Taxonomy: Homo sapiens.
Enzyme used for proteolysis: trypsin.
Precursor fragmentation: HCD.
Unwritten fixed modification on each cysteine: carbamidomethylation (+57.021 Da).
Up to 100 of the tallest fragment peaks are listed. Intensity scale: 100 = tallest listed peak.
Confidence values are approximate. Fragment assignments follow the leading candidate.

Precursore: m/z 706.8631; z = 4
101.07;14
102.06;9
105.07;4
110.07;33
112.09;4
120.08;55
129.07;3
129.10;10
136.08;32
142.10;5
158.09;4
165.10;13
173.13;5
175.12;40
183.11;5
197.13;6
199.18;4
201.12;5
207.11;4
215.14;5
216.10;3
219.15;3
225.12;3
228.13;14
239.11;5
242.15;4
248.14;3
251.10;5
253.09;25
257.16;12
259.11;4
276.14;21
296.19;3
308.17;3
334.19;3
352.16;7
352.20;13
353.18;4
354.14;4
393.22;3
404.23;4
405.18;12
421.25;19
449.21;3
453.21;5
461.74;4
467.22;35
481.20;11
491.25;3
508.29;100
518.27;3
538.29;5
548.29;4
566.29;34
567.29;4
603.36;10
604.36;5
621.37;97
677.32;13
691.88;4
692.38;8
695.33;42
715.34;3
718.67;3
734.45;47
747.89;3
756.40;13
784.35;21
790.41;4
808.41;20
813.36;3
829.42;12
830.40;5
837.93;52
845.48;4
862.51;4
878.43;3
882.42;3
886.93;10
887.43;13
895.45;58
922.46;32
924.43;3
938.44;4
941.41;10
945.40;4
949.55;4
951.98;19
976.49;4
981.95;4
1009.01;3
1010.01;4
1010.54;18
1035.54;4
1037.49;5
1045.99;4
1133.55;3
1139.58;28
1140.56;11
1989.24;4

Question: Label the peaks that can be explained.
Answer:
101.07  imm(Q)
102.06  imm(E)
110.07  imm(H)
112.09  imm(R-NH3)
120.08  imm(F)
136.08  imm(Y)
158.09  y1-NH3
173.13  int. LS-CO
175.12  y1
183.11  int. LS-H2O
197.13  b2-H2O
201.12  int. LS
215.14  b2
216.10  int. SQ
228.13  int. LN
239.11  int. TH
242.15  int. QL
253.09  int. HD
257.16  y2-NH3
334.19  b3-H2O
352.16  int. HDV
352.20  b3
354.14  int. THD
404.23  y3-NH3
421.25  y3
449.21  b4-H2O
453.21  int. THDV
461.74  b8++
467.22  b4
481.20  int. HDVE
491.25  y4-NH3
508.29  y4
518.27  b9++
538.29  a5
548.29  b5-H2O
566.29  b5
603.36  y5-H2O
621.37  y5
677.32  b6-H2O
691.88  y11++
695.33  b6
734.45  y6
747.89  y12-NH3++
756.40  y12++
790.41  b7-H2O
808.41  b7
829.42  y13-NH3++
837.93  y13++
845.48  y7-NH3
862.51  y7
886.93  y14-NH3++
895.45  y14++
922.46  b8
938.44  b15++
949.55  y8
951.98  y15++
981.95  b16++
1009.01  y16++
1035.54  b9
1037.49  b17-NH3++
1045.99  b17++
1133.55  b10-NH3

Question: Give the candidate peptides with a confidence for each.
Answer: LTHDVELNLDYERYNSQLLSFVR, 0.99

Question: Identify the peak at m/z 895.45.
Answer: m/z 895.45 is y14++: the last 14 residues (DYERYNSQLLSFVR), charge 2+.

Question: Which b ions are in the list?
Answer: b2, b3, b4, b5, b6, b7, b8, b9, b15, b16 and b17.

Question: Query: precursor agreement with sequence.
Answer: The deviation from the calculated m/z of 706.8621 is +1.5 ppm.